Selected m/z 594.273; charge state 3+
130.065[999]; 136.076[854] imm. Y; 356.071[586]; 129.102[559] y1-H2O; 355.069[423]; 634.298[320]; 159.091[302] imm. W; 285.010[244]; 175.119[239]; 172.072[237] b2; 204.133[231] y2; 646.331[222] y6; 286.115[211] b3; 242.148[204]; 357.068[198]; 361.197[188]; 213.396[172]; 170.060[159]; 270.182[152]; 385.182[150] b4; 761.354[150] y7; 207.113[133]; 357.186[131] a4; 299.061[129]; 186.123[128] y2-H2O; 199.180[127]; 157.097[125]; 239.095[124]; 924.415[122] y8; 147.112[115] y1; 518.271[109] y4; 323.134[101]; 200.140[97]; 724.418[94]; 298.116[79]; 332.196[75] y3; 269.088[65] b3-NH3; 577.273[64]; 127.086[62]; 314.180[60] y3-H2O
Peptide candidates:
1. GNNVLQC[+57.0215]AYDGAWQGK 0.99
PTMs: carbamidomethylation on C7 | Explained intensity: 43% | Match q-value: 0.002 | Protein match: Sushi, von Willebrand factor type A, EGF and pentraxin domain-containing protein 1 (DPMN_082738, A0A9D3Y9T2) | Residues: 3177-3192 | Species: Dreissena polymorpha

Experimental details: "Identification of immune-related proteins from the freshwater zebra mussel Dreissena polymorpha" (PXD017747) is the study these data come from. The sample was obtained from Dreissena polymorpha. The proteins underwent trypsin digestion. The data come from Q Exactive HF.